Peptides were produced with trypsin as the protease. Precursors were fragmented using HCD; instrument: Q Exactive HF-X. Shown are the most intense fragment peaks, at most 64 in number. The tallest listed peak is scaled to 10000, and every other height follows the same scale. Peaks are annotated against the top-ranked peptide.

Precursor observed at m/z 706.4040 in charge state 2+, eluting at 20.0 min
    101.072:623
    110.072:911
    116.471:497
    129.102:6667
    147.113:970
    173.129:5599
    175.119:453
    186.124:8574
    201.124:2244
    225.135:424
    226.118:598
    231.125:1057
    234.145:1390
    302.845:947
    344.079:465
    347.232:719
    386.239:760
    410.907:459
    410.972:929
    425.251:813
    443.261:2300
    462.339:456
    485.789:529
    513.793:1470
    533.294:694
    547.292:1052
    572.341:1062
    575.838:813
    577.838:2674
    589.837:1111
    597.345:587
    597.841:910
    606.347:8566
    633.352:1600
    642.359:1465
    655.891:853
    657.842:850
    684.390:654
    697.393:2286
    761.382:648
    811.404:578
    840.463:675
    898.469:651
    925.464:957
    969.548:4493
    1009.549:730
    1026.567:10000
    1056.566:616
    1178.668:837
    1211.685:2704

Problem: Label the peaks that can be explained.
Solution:
| m/z | ion |
|---|---|
| 147.113 | y1 +K |
| 234.145 | y2 +S |
| 347.232 | y3 +I |
| 572.341 | y5 +PQ |
| 969.548 | y9 |
| 1026.567 | y10 +G |
| 513.793 | y10++ |
| 577.838 | y11++ +K |
| 1211.685 | y12 +G |
| 606.347 | y12++ |
| 201.124 | b2 +TV |
| 386.239 | b4 +GK |
| 443.261 | b5 +G |
| 840.463 | b9 |
| 533.294 | b11++ +PQ |
| 1178.668 | b12 +I |
| 589.837 | b12++ |
| 633.352 | b13++ +S |
| 129.102 | y1-H2O |
| 1009.549 | y10-NH3 |
| 597.841 | y12-NH3++ |
| 425.251 | b5-H2O |
| 173.129 | a2 |
| 697.393 | prec-H2O++ |
| 186.124 | int(GK) |
| 226.118 | int(PQ) |
| 101.072 | imm. Q |

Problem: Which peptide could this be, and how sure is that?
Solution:
#1 TVGKGPGSRPQISK, 0.99

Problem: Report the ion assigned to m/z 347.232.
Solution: The signal at m/z 347.232 corresponds to y3, namely the last 3 residues (ISK), charge 1+.